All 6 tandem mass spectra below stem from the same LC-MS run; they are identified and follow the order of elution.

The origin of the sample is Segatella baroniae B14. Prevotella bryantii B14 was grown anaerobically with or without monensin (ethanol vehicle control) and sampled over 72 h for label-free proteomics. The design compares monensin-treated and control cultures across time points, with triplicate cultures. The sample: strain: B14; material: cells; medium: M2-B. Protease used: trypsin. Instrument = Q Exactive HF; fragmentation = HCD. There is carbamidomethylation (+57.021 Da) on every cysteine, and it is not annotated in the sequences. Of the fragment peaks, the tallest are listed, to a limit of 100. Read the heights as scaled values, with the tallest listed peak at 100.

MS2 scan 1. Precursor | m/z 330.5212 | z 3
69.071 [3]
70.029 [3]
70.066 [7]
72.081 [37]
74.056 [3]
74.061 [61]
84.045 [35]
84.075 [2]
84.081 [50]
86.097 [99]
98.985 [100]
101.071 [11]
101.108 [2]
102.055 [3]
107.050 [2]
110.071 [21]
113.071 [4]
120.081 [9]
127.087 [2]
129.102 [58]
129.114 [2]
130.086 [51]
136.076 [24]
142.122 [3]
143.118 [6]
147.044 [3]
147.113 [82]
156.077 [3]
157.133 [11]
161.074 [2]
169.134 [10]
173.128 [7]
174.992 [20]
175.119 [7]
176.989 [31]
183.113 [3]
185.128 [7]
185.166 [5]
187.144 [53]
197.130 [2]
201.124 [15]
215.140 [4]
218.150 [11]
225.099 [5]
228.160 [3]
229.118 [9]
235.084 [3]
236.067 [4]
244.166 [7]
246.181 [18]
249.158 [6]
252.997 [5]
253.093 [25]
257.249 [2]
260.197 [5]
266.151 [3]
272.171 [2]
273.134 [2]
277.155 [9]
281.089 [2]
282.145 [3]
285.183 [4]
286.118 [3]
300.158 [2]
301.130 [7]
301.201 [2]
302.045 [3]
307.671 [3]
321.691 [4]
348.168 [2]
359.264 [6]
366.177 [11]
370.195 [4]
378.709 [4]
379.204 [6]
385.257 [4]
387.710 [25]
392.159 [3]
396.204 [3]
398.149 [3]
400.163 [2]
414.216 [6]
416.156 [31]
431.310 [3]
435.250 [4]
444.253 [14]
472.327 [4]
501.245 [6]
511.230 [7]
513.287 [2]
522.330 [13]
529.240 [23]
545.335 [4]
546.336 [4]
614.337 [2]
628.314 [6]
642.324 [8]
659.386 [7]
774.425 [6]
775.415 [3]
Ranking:
- TLDHYLVK selected as M+1: 0.99
Modified residues: none
Monoisotopic mass: 987.5389 Da
Order taken from the database: none
Annotated peaks: 72.081 (imm. V), 74.061 (y1++), 84.081 (imm. K-NH3), 86.097 (imm. L/I), 101.108 (imm. K), 110.071 (imm. H), 129.102 (y1-H2O), 130.086 (y1-NH3), 136.076 (imm. Y), 147.113 (y1), 187.144 (a2), 197.130 (b2-H2O), 201.124 (internal LD-CO), 215.140 (b2), 225.099 (internal DH-CO), 229.118 (internal LD), 246.181 (y2), 249.158 (internal YL-CO), 253.093 (internal DH), 273.134 (internal HY-CO), 277.155 (internal YL), 301.130 (internal HY), 359.264 (y3), 366.177 (internal LDH), 378.709 (y6-H2O++), 379.204 (y6-NH3++), 387.710 (y6++), 414.216 (internal HYL), 416.156 (internal DHY), 435.250 (y7-H2O++), 444.253 (y7++), 522.330 (y4), 529.240 (internal LDHY), 659.386 (y5), 774.425 (y6)

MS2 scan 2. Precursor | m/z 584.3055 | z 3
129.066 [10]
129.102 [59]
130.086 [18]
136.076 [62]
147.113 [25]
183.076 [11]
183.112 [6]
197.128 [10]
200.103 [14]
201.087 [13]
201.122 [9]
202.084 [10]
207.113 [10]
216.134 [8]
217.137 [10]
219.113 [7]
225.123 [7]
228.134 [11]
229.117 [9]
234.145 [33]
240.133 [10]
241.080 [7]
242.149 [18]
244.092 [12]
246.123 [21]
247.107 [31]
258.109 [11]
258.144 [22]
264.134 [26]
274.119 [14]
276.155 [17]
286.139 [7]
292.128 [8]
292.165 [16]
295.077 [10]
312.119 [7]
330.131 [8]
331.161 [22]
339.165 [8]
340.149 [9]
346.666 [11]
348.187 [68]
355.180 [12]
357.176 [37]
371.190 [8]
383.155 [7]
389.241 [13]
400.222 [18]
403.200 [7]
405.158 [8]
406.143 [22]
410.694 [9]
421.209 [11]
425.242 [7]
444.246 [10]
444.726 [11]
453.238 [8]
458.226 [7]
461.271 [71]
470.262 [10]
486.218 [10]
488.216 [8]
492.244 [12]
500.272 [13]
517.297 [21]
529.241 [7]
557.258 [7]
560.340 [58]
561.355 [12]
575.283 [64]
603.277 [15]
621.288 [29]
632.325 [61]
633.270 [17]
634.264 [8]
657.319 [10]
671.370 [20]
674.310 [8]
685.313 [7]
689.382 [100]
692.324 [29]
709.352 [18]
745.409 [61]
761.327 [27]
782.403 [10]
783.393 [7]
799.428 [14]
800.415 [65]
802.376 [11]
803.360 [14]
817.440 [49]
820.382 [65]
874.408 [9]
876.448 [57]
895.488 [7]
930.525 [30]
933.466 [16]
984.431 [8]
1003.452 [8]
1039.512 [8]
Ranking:
- YKEAEAQLQEVINSK selected as M+1: 0.99
Modified residues: none
Monoisotopic mass: 1748.8945 Da
Order taken from the database: Y1-K2
Annotated peaks: 129.102 (y1-H2O), 130.086 (y1-NH3), 136.076 (imm. Y), 147.113 (y1), 183.076 (internal EA-H2O), 200.103 (internal AQ), 201.087 (internal EA), 201.122 (internal EV-CO), 216.134 (y2-H2O), 228.134 (internal IN), 229.117 (internal EV), 234.145 (y2), 240.133 (internal KE-H2O), 242.149 (internal QL), 258.109 (internal QE), 258.144 (internal KE), 292.165 (b2), 312.119 (internal EAE-H2O), 330.131 (internal EAE), 331.161 (y3-NH3), 339.165 (internal QEV-H2O), 346.666 (b6++), 348.187 (y3), 357.176 (internal QEV), 371.190 (internal LQE), 400.222 (y7-H2O++), 403.200 (b3-H2O), 410.694 (b7++), 421.209 (b3), 444.246 (y4-NH3), 458.226 (internal KEAE), 461.271 (y4), 470.262 (internal LQEV), 492.244 (b4), 560.340 (y5), 603.277 (b5-H2O), 621.288 (b5), 671.370 (y6-H2O), 674.310 (b6-H2O), 689.382 (y6), 692.324 (b6), 799.428 (y7-H2O), 800.415 (y7-NH3), 802.376 (b7-H2O), 803.360 (b7-NH3), 817.440 (y7), 820.382 (b7), 930.525 (y8), 933.466 (b8)

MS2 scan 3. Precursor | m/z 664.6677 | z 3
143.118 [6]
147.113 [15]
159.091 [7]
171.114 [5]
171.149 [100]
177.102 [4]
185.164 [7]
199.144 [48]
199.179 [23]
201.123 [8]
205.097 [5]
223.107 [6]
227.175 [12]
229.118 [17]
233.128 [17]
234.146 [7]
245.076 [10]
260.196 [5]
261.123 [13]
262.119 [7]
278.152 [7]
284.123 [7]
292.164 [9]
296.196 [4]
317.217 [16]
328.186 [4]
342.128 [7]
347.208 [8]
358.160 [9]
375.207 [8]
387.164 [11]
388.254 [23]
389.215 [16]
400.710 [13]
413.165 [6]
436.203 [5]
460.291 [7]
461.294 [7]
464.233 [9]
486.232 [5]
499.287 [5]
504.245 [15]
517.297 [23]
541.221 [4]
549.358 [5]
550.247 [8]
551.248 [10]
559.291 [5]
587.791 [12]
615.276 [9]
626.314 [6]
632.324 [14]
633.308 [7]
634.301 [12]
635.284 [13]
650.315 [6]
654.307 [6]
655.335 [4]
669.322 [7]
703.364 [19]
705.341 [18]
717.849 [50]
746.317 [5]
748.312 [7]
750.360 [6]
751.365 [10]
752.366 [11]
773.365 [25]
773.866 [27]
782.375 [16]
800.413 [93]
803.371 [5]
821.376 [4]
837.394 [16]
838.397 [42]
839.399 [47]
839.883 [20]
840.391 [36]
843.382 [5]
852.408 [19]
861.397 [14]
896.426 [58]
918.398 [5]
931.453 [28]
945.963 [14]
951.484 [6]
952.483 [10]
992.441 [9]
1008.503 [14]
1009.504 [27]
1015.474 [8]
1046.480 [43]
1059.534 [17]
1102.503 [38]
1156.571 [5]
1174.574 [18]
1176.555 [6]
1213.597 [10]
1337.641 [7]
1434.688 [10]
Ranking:
- VVIDEPYKDMPADEAGLK selected as M+2: 0.99
Modified residues: none
Monoisotopic mass: 1988.9765 Da
Order taken from the database: none
Annotated peaks: 143.118 (internal GL-CO), 147.113 (y1), 171.114 (internal GL), 171.149 (a2), 199.144 (b2), 201.123 (internal ID-CO), 229.118 (internal ID), 233.128 (internal PY-CO), 245.076 (internal DE), 260.196 (y2), 261.123 (internal PY), 284.123 (internal PAD), 292.164 (internal YK), 317.217 (y3), 328.186 (internal VID), 342.128 (internal DEP), 358.160 (internal IDE), 388.254 (y4), 389.215 (internal PYK), 400.710 (y8++), 413.165 (internal PADE), 499.287 (y5-H2O), 504.245 (internal PYKD), 517.297 (y5), 541.221 (internal PADEAG), 587.791 (y11++), 632.324 (y6), 635.284 (internal PYKDM), 669.322 (y12++), 703.364 (y7), 717.849 (y13++), 773.365 (y14-H2O++), 773.866 (y14-H2O++ isotope), 782.375 (y14++), 800.413 (y8), 837.394 (b15++), 839.883 (y15++), 840.391 (y15++ isotope), 896.426 (y16++), 931.453 (y9), 945.963 (y17++), 1046.480 (y10), 1059.534 (b9), 1156.571 (y11-H2O), 1174.574 (y11), 1337.641 (y12), 1434.688 (y13)

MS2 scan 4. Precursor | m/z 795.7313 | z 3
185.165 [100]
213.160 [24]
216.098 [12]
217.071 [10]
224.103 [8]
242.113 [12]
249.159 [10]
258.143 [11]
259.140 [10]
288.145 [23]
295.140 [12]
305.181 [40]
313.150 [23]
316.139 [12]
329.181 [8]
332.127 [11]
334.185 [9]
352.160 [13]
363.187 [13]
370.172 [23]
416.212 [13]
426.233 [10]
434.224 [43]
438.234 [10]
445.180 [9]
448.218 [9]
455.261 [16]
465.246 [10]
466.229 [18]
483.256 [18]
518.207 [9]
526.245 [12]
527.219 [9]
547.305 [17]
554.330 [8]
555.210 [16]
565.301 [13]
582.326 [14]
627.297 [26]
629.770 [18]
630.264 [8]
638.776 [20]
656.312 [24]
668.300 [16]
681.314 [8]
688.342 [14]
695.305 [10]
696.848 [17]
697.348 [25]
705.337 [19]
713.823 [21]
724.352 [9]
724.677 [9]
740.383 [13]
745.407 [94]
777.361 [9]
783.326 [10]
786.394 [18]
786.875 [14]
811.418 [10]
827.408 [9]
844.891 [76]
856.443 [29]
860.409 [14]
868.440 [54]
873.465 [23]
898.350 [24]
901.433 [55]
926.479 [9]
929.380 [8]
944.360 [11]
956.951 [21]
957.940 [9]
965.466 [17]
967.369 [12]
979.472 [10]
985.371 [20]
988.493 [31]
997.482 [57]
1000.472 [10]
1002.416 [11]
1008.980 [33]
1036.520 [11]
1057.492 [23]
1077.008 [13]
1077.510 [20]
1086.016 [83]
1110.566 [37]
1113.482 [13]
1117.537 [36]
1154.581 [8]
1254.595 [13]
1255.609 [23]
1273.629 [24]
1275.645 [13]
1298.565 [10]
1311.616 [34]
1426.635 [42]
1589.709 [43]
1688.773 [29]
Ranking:
- VIGPSQIVYDGHEDQPTIEGTK selected as M+2: 0.99
Modified residues: none
Monoisotopic mass: 2382.1703 Da
Order taken from the database: V1-I2, P16-T17, G20-K22
Annotated peaks: 185.165 (a2), 213.160 (b2), 216.098 (internal SQ), 224.103 (internal GPS-H2O), 242.113 (internal GPS), 295.140 (internal PSQ-H2O), 305.181 (y3), 313.150 (internal PSQ), 329.181 (internal SQI), 370.172 (internal GPSQ), 416.212 (y4-H2O), 426.233 (internal PSQI), 434.224 (y4), 547.305 (y5), 554.330 (a6), 565.301 (b6-NH3), 582.326 (b6), 656.312 (y12++), 705.337 (y19+++), 713.823 (y13++), 745.407 (y7), 844.891 (y15++), 856.443 (y8-NH3), 873.465 (y8), 901.433 (y16++), 956.951 (y17-NH3++), 965.466 (y17++), 988.493 (y9), 1000.472 (y18-NH3++), 1008.980 (y18++), 1077.008 (y20-H2O++), 1077.510 (y20-NH3++), 1086.016 (y20++), 1117.537 (y10), 1254.595 (y11), 1255.609 (y11 isotope), 1311.616 (y12), 1426.635 (y13), 1589.709 (y14), 1688.773 (y15)

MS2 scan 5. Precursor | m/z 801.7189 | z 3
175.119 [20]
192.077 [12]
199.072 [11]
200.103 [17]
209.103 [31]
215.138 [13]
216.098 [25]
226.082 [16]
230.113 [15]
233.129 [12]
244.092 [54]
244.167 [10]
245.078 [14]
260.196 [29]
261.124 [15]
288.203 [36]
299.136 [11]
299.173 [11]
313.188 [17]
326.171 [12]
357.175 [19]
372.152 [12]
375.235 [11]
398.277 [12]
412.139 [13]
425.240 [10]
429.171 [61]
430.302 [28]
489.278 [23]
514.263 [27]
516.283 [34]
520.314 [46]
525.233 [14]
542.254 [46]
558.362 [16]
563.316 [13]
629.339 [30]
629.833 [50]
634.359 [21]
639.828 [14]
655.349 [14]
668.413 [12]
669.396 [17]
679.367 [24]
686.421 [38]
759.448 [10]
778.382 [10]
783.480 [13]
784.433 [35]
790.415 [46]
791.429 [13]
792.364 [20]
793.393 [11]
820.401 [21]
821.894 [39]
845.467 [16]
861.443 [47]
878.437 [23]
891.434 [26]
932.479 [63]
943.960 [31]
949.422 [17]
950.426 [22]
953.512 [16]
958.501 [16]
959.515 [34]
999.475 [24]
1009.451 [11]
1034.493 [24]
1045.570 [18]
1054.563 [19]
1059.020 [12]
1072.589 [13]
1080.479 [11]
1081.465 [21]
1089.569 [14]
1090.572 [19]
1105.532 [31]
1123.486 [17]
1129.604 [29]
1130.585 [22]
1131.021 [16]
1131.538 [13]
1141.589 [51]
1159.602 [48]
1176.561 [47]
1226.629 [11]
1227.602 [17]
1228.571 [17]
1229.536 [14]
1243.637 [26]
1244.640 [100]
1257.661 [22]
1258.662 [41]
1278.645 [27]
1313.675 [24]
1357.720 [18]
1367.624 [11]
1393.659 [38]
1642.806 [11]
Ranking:
- AAGSTQMISNYHSTYGVNPYIK selected as M+1: 0.90
- AAGSTQ[+0.9840]MISNYHSTYGVNPYIK: 0.05
Either deamidation, or the instrument picked a heavier isotope.
Modified residues: none
Monoisotopic mass: 2401.1372 Da
Order taken from the database: A1-G3, S4-Q6, N10-Y11, Y15-V17, P19-Y20, I21-K22
Annotated peaks, taking the likeliest candidate: 200.103 (b3), 260.196 (y2), 520.314 (y4), 634.359 (y5), 639.828 (y11++), 778.382 (y13++), 821.894 (y14++), 878.437 (y15++), 943.960 (y16++), 953.512 (y8), 999.475 (y17-NH3++), 1054.563 (y9), 1141.589 (y10), 1278.645 (y11), 1642.806 (y14)

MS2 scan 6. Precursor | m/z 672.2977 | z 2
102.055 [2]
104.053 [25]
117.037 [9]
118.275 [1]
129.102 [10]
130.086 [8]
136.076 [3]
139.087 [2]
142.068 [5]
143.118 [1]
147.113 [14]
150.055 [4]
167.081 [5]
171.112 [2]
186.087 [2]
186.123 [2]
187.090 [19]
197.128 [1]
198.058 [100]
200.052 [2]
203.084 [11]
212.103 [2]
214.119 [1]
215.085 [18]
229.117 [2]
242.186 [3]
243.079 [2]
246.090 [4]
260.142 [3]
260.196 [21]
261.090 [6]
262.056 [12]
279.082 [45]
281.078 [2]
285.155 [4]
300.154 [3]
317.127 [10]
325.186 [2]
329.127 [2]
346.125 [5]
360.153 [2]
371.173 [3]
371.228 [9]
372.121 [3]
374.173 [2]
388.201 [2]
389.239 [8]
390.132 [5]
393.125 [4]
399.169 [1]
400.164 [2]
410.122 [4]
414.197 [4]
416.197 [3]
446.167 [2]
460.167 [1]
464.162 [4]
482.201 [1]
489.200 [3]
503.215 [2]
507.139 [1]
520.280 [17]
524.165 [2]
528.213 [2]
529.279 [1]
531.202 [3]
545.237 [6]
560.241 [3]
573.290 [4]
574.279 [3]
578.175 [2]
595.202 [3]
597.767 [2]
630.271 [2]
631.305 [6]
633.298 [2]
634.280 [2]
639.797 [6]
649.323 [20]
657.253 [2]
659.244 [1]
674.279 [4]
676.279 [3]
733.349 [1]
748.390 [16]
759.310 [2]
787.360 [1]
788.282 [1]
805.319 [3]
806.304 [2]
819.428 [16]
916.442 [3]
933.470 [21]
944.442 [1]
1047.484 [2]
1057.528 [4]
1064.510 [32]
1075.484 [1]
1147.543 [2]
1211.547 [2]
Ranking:
- MM[+15.9949]MNAVEMELK selected as M+1: 0.95
Modified residues: oxidation on M2
Monoisotopic mass: 1341.5801 Da
Order taken from the database: none
Annotated peaks: 102.055 (imm. E), 104.053 (imm. M), 129.102 (y1-H2O), 130.086 (y1-NH3), 143.118 (internal AV-CO), 147.113 (y1), 171.112 (internal AV), 186.087 (internal NA), 215.085 (b2-CH4SO), 229.117 (internal VE), 242.186 (y2-H2O), 243.079 (internal EM-H2O), 246.090 (internal MN), 260.196 (y2), 261.090 (internal EM), 279.082 (b2), 285.155 (internal NAV), 300.154 (internal AVE), 317.127 (internal MNA), 346.125 (b3-CH4SO), 371.228 (y3-H2O), 372.121 (internal EME-H2O), 374.173 (internal MEL), 389.239 (y3), 390.132 (internal EME), 393.125 (internal M[+15.9949]MN), 410.122 (b3), 414.197 (internal NAVE), 416.197 (internal MNAV), 460.167 (b4-CH4SO), 464.162 (internal M[+15.9949]MNA), 489.200 (internal VEME), 503.215 (internal EMEL), 507.139 (b4-NH3), 520.280 (y4), 524.165 (b4), 531.202 (b5-CH4SO), 578.175 (b5-NH3), 595.202 (b5), 597.767 (y10-NH3++), 630.271 (b6-CH4SO), 631.305 (y5-H2O), 639.797 (precursor-CH4SO++), 649.323 (y5), 748.390 (y6), 819.428 (y7), 916.442 (y8-NH3), 933.470 (y8), 1047.484 (y9-NH3), 1064.510 (y9), 1147.543 (y10-CH4SO), 1211.547 (y10)